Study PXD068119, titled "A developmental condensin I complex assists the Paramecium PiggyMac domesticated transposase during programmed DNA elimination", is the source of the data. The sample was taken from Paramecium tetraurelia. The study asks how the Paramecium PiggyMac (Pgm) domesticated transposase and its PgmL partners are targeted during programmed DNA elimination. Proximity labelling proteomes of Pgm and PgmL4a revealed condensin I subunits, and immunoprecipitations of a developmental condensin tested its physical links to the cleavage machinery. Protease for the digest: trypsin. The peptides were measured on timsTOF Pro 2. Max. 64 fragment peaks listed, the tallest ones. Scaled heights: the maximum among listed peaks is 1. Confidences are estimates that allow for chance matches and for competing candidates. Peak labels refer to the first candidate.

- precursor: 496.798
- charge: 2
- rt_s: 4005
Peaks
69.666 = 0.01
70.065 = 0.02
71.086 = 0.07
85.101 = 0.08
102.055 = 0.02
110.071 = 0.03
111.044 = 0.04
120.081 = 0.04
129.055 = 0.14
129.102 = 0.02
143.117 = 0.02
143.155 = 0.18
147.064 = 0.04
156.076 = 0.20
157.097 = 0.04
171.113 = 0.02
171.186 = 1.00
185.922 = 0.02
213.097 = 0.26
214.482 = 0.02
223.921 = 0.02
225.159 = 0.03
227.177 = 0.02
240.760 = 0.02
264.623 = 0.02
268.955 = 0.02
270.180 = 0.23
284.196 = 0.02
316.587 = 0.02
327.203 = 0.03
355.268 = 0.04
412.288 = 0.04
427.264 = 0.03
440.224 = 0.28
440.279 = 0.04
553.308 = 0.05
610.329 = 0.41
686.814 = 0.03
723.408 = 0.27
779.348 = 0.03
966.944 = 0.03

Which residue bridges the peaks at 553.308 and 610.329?
The spacing of 57.021 matches glycine (G), whose residue mass is 57.021.

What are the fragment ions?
{"imm(H)": 110.071, "a2+": 129.102, "internal GI-CO": 143.117, "y1+": 156.076, "b2+": 157.097, "internal GI": 171.113, "y2+": 213.097, "internal IL": 227.177, "b3+": 270.180, "internal GIL": 284.196, "y5+": 440.224, "y6+": 553.308, "y7+": 610.329, "y8+": 723.408}

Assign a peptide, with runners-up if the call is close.
1) VGILGIGGLGH (confidence 99%)

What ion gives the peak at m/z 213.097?
For m/z 213.097, the assignment is y2+: the last 2 residues (GH), charge 1+.

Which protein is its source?
Enoyl reductase (ER) domain-containing protein (GSPATT00010437001, A0CTT6), residues 187 to 197 (shared; other genes: 1).